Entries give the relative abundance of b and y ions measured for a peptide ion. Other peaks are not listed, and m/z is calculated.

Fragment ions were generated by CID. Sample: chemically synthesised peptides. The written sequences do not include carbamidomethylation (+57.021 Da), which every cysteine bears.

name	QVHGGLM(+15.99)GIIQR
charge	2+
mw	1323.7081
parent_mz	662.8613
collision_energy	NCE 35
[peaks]
549.298,100 y10²⁺ | 960.530,30 y9 | 598.832,23 y11²⁺ | 416.262,18 y3 | 586.367,15 y5 | 1097.588,13 y10 | 365.193,9 b3 | 733.403,9 y6 | 903.508,8 y8 | 592.320,7 b6 |
303.178,7 y2 | 909.461,5 b9 | 1022.545,5 b10 | 529.346,4 y4 | 739.356,3 b7 | 479.236,3 b5 | 846.487,3 y7 | 1150.604,3 b11 | 423.747,1 y7²⁺ | 796.377,1 b8 |
422.215,1 b4 | 228.134,1 b2 | 452.258,1 y8²⁺ | 1196.657,1 y11 | 367.205,1 y6²⁺ | 370.181,1 b7²⁺

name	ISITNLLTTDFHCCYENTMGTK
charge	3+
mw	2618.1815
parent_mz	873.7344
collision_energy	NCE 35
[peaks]
1103.450,100 y9 | 831.821,36 y13²⁺ | 856.514,18 b8 | 700.773,15 y11²⁺ | 642.382,11 b6 | 1072.589,9 b10 | 838.892,8 b14²⁺ | 755.466,8 b7 | 1263.480,7 y10 | 529.298,6 b5 |
415.255,5 b4 | 780.356,5 y7 | 943.419,5 y8 | 651.313,3 y6 | 632.244,2 y10²⁺ | 1219.657,2 b11 | 957.562,2 b9 | 758.877,2 b13²⁺ | 537.270,2 y5 | 1547.608,2 y12 |
1400.539,2 y11 | 984.945,1 b16²⁺ | 1158.011,1 b19²⁺ | 1237.045,1 b21²⁺ | 920.424,1 b15²⁺ | 552.228,1 y9²⁺ | 436.222,1 y4 | 305.182,1 y3 | 678.862,1 b12²⁺ | 314.207,1 b3 |
1041.967,1 b17²⁺ | 1356.716,1 b12 | 472.213,1 y8²⁺ | 269.139,1 y5²⁺ | 1864.730,1 y15 | 248.160,1 y2 | 1662.635,1 y13 | 390.681,1 y7²⁺ | 1516.746,1 b13 | 326.160,1 y6²⁺ |
1968.883,1 b16

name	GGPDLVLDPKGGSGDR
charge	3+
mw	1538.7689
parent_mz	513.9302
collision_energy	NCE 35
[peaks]
387.199,100 y8²⁺ | 501.254,55 y10²⁺ | 550.788,50 y11²⁺ | 444.712,26 y9²⁺ | 607.330,23 y12²⁺ | 767.393,20 b8 | 440.214,19 b5 | 652.366,16 b7 | 539.282,15 b6 | 664.844,14 y13²⁺ |
713.370,13 y14²⁺ | 548.242,5 y6 | 327.130,5 b4 | 175.119,3 y1 | 683.336,2 b15²⁺ | 491.221,2 y5 | 773.390,1 y8 | 347.167,1 y3 | 212.103,1 b3 | 597.312,1 b13²⁺ |
338.672,1 y7²⁺ | 553.796,1 b12²⁺ | 676.337,1 y7 | 434.199,1 y4 | 246.114,1 y5²⁺ | 274.625,1 y6²⁺ | 888.417,1 y9 | 741.881,1 y15²⁺ | 992.541,1 b10 | 864.446,1 b9 |
525.285,1 b11²⁺ | 1001.501,1 y10 | 1049.563,1 b11 | 174.087,1 y3²⁺ | 1100.569,1 y11